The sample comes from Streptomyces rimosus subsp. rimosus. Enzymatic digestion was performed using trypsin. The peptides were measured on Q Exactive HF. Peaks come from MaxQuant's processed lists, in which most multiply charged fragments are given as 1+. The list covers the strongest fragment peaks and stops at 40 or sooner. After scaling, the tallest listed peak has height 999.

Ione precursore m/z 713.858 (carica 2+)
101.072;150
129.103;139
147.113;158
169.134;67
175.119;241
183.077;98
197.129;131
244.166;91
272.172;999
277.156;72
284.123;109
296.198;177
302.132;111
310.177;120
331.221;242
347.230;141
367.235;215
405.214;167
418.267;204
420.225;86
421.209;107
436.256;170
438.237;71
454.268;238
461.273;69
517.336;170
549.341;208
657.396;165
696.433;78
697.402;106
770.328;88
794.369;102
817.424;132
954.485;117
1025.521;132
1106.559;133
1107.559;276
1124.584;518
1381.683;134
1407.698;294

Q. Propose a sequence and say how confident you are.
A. SGTGVAHC(cam)PVSNLK
Match probability: 99%
Alternatives: n/a

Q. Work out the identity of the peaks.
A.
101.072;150 ?
129.103;139 y1-H2O
147.113;158 y1
169.134;67 ?
175.119;241 ?
183.077;98 ?
197.129;131 ?
244.166;91 ?
272.172;999 ?
277.156;72 ?
284.123;109 ?
296.198;177 ?
302.132;111 ?
310.177;120 ?
331.221;242 ?
347.230;141 ?
367.235;215 ?
405.214;167 ?
418.267;204 ?
420.225;86 ?
421.209;107 ?
436.256;170 ?
438.237;71 ?
454.268;238 ?
461.273;69 y4
517.336;170 ?
549.341;208 ?
657.396;165 y6
696.433;78 ?
697.402;106 ?
770.328;88 b8
794.369;102 ?
817.424;132 y7
954.485;117 y8
1025.521;132 y9
1106.559;133 ?
1107.559;276 y10-NH3
1124.584;518 y10
1381.683;134 ?
1407.698;294 ?